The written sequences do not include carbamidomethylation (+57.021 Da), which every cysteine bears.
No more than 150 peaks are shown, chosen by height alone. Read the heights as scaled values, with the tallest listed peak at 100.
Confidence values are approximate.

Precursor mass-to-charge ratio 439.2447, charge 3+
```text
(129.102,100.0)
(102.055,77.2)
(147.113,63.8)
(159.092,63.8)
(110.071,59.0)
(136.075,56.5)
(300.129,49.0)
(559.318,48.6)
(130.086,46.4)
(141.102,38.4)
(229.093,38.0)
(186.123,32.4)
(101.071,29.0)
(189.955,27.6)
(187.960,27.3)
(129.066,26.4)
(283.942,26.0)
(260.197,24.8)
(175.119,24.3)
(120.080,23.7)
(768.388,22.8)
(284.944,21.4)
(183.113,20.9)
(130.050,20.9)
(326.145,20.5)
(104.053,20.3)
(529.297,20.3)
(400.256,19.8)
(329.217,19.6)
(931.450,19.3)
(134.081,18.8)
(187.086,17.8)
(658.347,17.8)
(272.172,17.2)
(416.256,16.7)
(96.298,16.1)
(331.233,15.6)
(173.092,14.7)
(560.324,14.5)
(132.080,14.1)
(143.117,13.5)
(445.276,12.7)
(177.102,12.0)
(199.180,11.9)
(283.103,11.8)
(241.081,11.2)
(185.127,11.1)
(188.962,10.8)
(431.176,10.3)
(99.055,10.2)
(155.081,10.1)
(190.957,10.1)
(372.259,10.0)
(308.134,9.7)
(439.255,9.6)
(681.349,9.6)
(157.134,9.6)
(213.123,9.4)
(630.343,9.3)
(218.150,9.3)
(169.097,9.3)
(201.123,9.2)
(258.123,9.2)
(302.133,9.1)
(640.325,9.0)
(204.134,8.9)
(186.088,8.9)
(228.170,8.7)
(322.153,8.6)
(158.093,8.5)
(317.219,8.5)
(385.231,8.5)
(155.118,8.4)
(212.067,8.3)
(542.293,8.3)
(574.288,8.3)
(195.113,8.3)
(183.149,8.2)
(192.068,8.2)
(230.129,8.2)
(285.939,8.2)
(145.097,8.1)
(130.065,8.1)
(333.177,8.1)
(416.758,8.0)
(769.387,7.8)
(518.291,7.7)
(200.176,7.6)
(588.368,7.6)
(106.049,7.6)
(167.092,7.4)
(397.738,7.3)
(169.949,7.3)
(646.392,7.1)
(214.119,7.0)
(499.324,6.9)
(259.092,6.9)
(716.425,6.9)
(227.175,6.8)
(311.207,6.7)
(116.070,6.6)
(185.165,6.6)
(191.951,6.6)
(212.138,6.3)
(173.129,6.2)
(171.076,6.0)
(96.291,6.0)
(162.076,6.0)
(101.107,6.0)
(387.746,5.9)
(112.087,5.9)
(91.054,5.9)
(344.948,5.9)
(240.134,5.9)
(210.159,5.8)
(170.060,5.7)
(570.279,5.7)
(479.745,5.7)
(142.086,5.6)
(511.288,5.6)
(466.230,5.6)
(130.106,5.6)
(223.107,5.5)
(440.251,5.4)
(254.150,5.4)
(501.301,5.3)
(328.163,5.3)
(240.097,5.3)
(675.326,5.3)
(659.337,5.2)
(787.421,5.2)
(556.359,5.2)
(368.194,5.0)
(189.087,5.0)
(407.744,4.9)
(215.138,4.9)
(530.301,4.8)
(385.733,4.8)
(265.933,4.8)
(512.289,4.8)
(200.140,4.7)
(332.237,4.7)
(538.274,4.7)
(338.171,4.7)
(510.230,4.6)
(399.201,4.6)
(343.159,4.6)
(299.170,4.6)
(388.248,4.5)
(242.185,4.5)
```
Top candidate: KVTAEEVNNALK
ID confidence: 99%
Modified residues: none
Matched intensity: 27%
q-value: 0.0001
Protein: Glyceraldehyde-3-phosphate dehydrogenase C (gapC, P58072)
Residues: 250-261
Measured neutral mass: 1314.712 Da
What each peak is: a1 101.107, Imm-E 102.055, y1-H2O 129.102, y1-NH3 130.086, y1 147.113, a2 200.176, b2-H2O 210.159, b2 228.170, y2-H2O 242.185, y2 260.197, b3-H2O 311.207, b3 329.217, y3 331.233, y3 13C 332.237, a4 372.259, b4 400.256, y4 445.276, a5 501.301, b5-H2O 511.288, b5 529.297, b5 13C 530.301, y5-NH3 542.293, y5 559.318, y5 13C 560.324, b6-H2O 640.325

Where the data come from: Sample source (organism): Escherichia coli. Peptides were produced with trypsin as the protease. Instrument: Q Exactive; fragmentation: HCD.